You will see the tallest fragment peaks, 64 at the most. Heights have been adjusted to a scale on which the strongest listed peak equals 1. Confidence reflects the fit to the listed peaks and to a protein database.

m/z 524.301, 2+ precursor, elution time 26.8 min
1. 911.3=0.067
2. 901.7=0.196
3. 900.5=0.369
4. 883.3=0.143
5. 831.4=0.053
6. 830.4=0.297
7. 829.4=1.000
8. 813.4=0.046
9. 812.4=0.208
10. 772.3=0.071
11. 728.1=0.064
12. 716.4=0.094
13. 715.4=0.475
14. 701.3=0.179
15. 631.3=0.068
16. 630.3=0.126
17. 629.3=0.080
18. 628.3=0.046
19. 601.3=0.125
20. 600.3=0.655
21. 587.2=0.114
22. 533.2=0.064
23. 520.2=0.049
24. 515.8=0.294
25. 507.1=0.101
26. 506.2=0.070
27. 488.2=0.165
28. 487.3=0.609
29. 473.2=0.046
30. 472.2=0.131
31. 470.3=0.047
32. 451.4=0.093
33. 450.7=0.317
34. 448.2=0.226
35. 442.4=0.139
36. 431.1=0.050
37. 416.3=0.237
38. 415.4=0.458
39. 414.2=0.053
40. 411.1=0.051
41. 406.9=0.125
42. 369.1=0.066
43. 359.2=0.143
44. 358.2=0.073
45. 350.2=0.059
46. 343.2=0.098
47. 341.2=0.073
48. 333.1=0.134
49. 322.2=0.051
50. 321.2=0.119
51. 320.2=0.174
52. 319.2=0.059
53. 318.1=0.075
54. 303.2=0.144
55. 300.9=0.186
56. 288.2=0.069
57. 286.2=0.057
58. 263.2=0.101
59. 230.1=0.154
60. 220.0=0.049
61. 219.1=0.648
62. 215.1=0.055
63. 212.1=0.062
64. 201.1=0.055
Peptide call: FANDLALRK (prob. 0.99)
Elemental formula: C47H78N14O13
Calculated monoisotopic mass: 1046.5873 Da
Share of listed intensity explained: 63%
Bond coverage: 7 of 8
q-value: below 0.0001
Protein: Uncharacterized protein YfjC (yfjC, O31556)
Residues: 188-196
Species: Bacillus subtilis
Measured neutral mass: 1046.587 Da
Identified fragments: 201.1 = b2-H2O; 219.1 = b2; 286.2 = y2-NH3; 300.9 = y5++; 303.2 = y2; 333.1 = b3; 358.2 = y6++; 415.4 = y7++; 416.3 = y3; 431.1 = b4-NH3; 448.2 = b4; 450.7 = y8++; 470.3 = y4-NH3; 487.3 = y4; 488.2 = y4 isotope; 600.3 = y5; 601.3 = y5 isotope; 715.4 = y6; 716.4 = y6 isotope; 829.4 = y7; 830.4 = y7 isotope; 900.5 = y8; 901.7 = y8 isotope

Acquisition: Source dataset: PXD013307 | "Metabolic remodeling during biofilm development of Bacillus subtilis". Species sampled: Bacillus subtilis subsp. subtilis NCIB 3610 = ATCC 6051 = DSM 10. Sample conditions: strain: NCIB 3610; material: pellicle biofilm cells; time: 32 h. Peptides were produced with trypsin as the protease. Ion dissociation was performed by HCD. MS2 resolution: low (0.5 m/z tolerance).